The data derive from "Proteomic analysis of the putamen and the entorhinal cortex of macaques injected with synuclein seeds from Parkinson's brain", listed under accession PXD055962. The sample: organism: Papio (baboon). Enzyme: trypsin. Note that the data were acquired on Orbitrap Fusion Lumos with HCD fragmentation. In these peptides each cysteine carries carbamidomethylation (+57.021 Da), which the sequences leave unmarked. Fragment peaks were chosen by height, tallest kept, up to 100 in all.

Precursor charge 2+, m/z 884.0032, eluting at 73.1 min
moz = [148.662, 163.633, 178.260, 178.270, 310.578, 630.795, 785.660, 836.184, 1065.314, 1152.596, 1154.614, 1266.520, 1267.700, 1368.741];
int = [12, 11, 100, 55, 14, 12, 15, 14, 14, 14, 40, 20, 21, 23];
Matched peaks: 1154.614 (y(11)) | 1267.700 (y(12)) | 1368.741 (y(13))
Potential peptides:
1. AILTTIGVLEEPLGNAR [0.60]
Precursor neutral mass: 1765.992 Da